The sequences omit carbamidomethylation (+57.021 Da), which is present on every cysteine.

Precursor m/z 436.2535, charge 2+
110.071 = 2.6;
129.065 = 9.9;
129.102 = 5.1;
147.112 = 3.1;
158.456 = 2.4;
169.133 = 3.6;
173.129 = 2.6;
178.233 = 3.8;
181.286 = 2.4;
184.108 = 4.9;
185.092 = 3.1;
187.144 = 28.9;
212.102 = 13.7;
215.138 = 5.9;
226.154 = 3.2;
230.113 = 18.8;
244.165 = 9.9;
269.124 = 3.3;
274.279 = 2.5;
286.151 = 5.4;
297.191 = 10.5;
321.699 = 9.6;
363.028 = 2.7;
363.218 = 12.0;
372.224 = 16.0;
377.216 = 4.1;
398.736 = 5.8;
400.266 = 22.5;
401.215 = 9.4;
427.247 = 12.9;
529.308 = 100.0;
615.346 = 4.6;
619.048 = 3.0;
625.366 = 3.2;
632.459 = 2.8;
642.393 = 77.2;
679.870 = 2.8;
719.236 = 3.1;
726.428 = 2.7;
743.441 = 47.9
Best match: GATLERPK (confidence 99%)
Modified residues: none | Molecular formula: C37H66N12O12 | Monoisotopic mass: 870.4923 Da | Error: +0.2 ppm | Share of listed intensity explained: 84% | Bond coverage: 6 of 7 | Neutral mass: 870.492 Da | Termini: one end was not made by the enzyme
Peaks accounted for:
529.308,y_4
642.393,y_5
743.441,y_6
187.144,internal TL-CO
400.266,y_3
230.113,b_3
372.224,y_6²⁺
212.102,b_3-H2O
427.247,precursor-H2O²⁺
363.218,y_6-H2O²⁺
244.165,y_2
129.065,b_2
321.699,y_5²⁺
215.138,internal TL
398.736,y_7-H2O²⁺
286.151,internal ER
129.102,y_1-H2O
226.154,y_2-H2O
625.366,y_5-NH3
147.112,y_1

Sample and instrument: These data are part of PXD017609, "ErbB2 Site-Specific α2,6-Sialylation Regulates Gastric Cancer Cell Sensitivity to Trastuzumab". The analysed material came from Homo sapiens. Experimental condition: material: ErbB2 immunoprecipitate, gel band. The proteins underwent trypsin digestion. Fragmentation: HCD; instrument: Orbitrap Fusion.